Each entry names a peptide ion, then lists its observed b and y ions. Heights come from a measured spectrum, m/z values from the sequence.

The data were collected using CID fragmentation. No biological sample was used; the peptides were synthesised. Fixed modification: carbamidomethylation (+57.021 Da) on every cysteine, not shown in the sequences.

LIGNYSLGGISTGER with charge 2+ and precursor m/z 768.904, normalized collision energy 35
227.175,2 b2;
284.197,1 b3;
361.183,9 y3;
398.240,5 b4;
445.241,1 y9++;
462.231,16 y4;
488.757,2 y10++;
549.263,81 y5;
561.303,18 b5;
570.288,2 y11++;
627.310,2 y12++;
648.335,10 b6;
655.820,26 y13++;
662.347,13 y6;
712.362,13 y14++;
719.368,43 y7;
761.419,6 b7;
776.390,100 y8;
818.441,5 b8;
875.462,4 b9;
889.474,48 y9;
976.506,100 y10;
988.546,16 b10;
1075.578,4 b11;
1139.569,27 y11;
1176.626,2 b12;
1253.612,6 y12;
1310.634,42 y13;
1362.690,2 b14

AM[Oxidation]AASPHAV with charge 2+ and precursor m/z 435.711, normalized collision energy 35
189.123,2 y2;
219.080,31 b2;
290.117,22 b3;
291.156,2 y6++;
326.182,8 y3;
341.652,9 b7++;
361.154,20 b4;
377.171,23 b8++;
400.192,16 y8++;
423.235,17 y4;
448.186,5 b5;
510.267,30 y5;
581.304,31 y6;
652.341,100 y7;
682.298,4 b7

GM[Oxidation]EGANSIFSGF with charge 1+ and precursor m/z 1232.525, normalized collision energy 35
391.128,2 b4;
457.208,9 y4;
462.165,9 b5;
570.292,7 y5;
576.208,32 b6;
657.324,11 y6;
663.240,30 b7;
771.367,30 y7;
776.324,77 b8;
842.404,48 y8;
899.426,23 y9;
923.393,80 b9;
1010.425,100 b10;
1028.468,55 y10;
1067.446,70 b11;
1175.504,2 y11

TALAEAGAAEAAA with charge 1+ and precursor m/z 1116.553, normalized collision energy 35
557.293,3 b6;
560.267,2 y7;
614.314,2 b7;
631.305,3 y8;
685.352,7 b8;
756.389,16 b9;
885.431,37 b10;
944.468,2 y11;
956.468,75 b11;
1027.505,100 b12

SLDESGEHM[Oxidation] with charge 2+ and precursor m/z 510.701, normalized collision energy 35
201.123,28 b2;
245.092,7 y4++;
303.112,4 y2;
316.150,14 b3;
353.129,1 y6++;
410.643,8 y7++;
428.178,1 b8++;
432.155,5 y3;
445.193,13 b4;
467.185,7 y8++;
489.176,26 y4;
532.225,5 b5;
576.208,33 y5;
705.251,22 y6;
718.289,3 b7;
820.278,100 y7;
855.348,4 b8

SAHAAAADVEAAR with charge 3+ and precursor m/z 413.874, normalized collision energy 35
175.119,6 y1;
223.622,5 y4++;
246.156,14 y2;
273.156,28 y5++;
290.646,5 b7++;
317.193,59 y3;
330.669,8 y6++;
348.159,31 b8++;
366.188,3 y7++;
397.693,76 b9++;
401.706,2 y8++;
438.210,1 b5;
446.236,100 y4;
462.215,47 b10++;
497.733,11 b11++;
509.247,5 b6;
533.252,3 b12++;
541.273,1 y11++;
545.304,13 y5;
580.284,13 b7;
660.331,5 y6;
695.311,42 b8;
794.379,9 b9

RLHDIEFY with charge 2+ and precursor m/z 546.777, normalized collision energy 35
182.081,11 y1;
261.643,4 b4++;
270.192,4 b2;
318.185,5 b5++;
329.150,39 y2;
382.706,49 b6++;
407.251,9 b3;
456.240,100 b7++;
458.192,6 y3;
522.278,20 b4;
571.276,5 y4;
635.362,27 b5;
686.303,2 y5;
764.405,69 b6;
823.362,3 y6;
911.473,18 b7

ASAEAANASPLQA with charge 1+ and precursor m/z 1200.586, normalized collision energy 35
428.250,33 y4;
430.193,2 b5;
515.282,31 y5;
586.320,4 y6;
615.273,8 b7;
686.310,19 b8;
700.362,23 y7;
771.400,11 y8;
773.342,85 b9;
842.437,11 y9;
870.395,2 b10;
971.479,6 y10;
983.479,35 b11;
1042.516,10 y11;
1111.538,100 b12;
1129.548,1 y12

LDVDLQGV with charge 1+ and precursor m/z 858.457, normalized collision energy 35
303.166,7 y3;
328.187,13 b3;
416.250,4 y4;
443.214,24 b4;
531.277,5 y5;
556.298,40 b5;
630.346,2 y6;
684.356,100 b6;
741.378,40 b7

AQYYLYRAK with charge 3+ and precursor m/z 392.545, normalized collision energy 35
200.103,12 b2;
325.703,1 y5++;
363.166,4 b3;
407.235,8 y6++;
488.766,100 y7++;
537.314,2 y4;
552.795,7 y8++;
650.398,2 y5

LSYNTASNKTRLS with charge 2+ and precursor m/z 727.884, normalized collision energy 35
375.235,8 y3;
438.749,3 y8++;
476.283,20 y4;
478.230,4 b4;
489.272,4 y9++;
546.294,15 y10++;
579.277,4 b5;
604.378,13 y5;
618.820,79 b11++;
627.826,53 y11++;
650.314,4 b6;
671.341,21 y12++;
675.362,100 b12++;
718.421,25 y6;
805.453,36 y7;
876.490,35 y8;
977.537,21 y9;
979.484,4 b9;
1080.532,4 b10;
1091.580,11 y10;
1254.644,3 y11

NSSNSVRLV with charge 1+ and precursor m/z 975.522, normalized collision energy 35
387.271,3 y3;
486.340,7 y4;
490.189,6 b5;
573.372,5 y5;
589.258,4 b6;
687.415,9 y6;
745.359,73 b7;
774.447,9 y7;
858.443,100 b8;
861.479,1 y8